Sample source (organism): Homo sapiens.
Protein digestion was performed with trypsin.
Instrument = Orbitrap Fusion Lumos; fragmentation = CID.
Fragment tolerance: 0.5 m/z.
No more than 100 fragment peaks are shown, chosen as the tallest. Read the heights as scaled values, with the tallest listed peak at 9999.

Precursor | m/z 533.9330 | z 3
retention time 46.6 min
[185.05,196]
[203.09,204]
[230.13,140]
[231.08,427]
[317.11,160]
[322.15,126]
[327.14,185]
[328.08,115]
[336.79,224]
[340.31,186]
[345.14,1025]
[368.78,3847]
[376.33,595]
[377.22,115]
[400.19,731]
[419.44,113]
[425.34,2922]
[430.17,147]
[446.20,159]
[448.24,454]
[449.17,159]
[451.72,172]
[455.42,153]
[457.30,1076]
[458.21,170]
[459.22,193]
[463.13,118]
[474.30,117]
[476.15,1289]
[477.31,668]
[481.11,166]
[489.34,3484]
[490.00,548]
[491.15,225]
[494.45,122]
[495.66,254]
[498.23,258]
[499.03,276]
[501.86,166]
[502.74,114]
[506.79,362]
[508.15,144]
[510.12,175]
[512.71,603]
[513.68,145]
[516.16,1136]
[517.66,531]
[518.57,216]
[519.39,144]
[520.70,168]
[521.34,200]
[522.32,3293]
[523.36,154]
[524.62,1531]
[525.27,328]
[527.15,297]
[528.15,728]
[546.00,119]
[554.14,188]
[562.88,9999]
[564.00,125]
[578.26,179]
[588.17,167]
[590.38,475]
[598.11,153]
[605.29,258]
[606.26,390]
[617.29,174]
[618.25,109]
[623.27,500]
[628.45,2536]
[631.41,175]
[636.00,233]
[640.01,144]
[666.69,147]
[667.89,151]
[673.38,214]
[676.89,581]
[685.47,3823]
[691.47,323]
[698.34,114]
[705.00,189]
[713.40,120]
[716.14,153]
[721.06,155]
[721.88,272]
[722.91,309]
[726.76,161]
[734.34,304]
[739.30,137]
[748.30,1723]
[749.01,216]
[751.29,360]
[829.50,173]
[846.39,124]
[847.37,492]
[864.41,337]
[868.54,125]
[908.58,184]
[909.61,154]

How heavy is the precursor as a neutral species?
1598.777 Da, from (m/z − 1.00728) × 3.

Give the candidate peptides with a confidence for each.
DDNMFQIGK[+229.1629]M[+15.9949]R (0.99)

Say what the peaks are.
y7^2+ 562.88 | y4^2+ 368.78 | y9^2+ 685.47 | y6^2+ 489.34 | y5^2+ 425.34 | y8^2+ 628.45 | b4 476.15 | y9^3+ 457.30 | b3 345.14 | b5 623.27 | b2 231.08 | b6 751.29 | b7 864.41 | a2 203.09

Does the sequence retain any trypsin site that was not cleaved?
Uncut after K9; total 1.